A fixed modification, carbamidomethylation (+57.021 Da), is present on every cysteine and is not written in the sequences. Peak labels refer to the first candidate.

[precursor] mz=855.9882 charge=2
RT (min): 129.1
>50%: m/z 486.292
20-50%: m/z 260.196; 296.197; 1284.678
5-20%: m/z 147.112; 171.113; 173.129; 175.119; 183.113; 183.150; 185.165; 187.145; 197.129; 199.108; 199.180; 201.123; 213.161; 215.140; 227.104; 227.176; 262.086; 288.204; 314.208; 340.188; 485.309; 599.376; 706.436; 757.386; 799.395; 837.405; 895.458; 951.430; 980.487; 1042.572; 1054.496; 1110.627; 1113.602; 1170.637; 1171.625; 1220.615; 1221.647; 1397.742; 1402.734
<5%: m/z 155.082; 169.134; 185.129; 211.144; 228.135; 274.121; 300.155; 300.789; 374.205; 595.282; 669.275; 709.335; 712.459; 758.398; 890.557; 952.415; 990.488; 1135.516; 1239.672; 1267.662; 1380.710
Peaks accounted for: y1 at 147.112, y2 at 260.196, y4 at 486.292, y5 at 599.376, y6 at 712.459, y9 at 1042.572, y10 at 1113.602, y11 at 1170.637, y12 at 1284.678, b2 at 201.123, b3 at 314.208, y12-NH3 at 1267.662, b2-H2O at 183.113, b3-H2O at 296.197, a2 at 173.129, int IP-CO at 183.150, int TI-CO at 187.145, int TI-H2O at 197.129, int PQ(deam)-CO at 199.108, int IL-CO at 199.180, int IP at 211.144, int TI at 215.140, int PQ(deam) at 227.104, int IL at 227.176, int LN at 228.135, int IPQ(deam) at 340.188
Top candidate: VTILNGASQDLIPQ(deam)LK
Match confidence: almost certain
PTMs: deamidation on Q14; Error: +3.2 ppm; Share of listed intensity explained: 62%; Bonds covered: 11 of 15; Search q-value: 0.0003; Source protein: Catechol O-methyltransferase (Comt, P22734); Taxon: Rattus norvegicus; Neutral mass: 1709.962 Da

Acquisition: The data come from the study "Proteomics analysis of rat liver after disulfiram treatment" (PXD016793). The sample analysed here came from Rattus norvegicus. Sample details: strain: Sprague-Dawley; material: liver; treatment: disulfiram; dose: 100 mg/kg body weight; medium: standard diet; time: 12 weeks. Proteins were proteolysed with trypsin. Fragment spectra were generated by HCD and measured on Q Exactive.